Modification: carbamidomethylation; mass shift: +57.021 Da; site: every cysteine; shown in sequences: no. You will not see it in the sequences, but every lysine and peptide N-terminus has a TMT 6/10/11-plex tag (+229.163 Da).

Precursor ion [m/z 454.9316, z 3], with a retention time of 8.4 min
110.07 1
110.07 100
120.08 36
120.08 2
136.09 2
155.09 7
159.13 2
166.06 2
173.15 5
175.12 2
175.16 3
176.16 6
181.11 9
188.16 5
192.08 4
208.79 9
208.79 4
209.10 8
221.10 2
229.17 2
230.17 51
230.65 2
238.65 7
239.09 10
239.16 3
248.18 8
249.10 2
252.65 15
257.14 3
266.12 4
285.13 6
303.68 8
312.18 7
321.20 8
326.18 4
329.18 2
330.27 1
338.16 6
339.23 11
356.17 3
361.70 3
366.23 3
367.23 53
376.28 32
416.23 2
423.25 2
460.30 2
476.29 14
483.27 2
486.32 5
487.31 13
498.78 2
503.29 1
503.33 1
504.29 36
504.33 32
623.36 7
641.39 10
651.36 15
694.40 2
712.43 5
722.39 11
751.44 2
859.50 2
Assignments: 110.07: Imm-H; 120.08: Imm-F; 181.11: internal AH-CO; 209.10: internal AH; 230.17: whole tag; 252.65: b2^2+; 257.14: internal HF-CO; 266.12: internal HQ; 285.13: internal HF; 321.20: y3^2+; 326.18: b3^2+; 339.23: a1; 356.17: internal HFA; 361.70: b4^2+; 367.23: b1; 376.28: y1; 476.29: a2; 486.32: y2-H2O; 487.31: y2-NH3; 498.78: y6^2+; 504.29: b2; 504.33: y2; 623.36: a3; 641.39: y3; 651.36: b3; 694.40: a4; 712.43: y4; 722.39: b4; 859.50: y5
Top candidate: HHFAHQK (confident)
Modified residues: only the fixed ones; Chemical formula: C57[13C]8H97N17[15N]2O13; Calculated monoisotopic mass: 1361.7722 Da; Error: +0.5 ppm; Intensity explained: 80%; Protein match: Fatty acid 2-hydroxylase (FA2H, Q7L5A8); Residues: 339-345; Observed mass: 1361.773 Da; Order taken from the database: none

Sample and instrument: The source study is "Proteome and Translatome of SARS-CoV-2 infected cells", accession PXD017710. The sample was taken from Homo sapiens. Digestion: trypsin. Note that the data were acquired on Q Exactive HF with HCD fragmentation.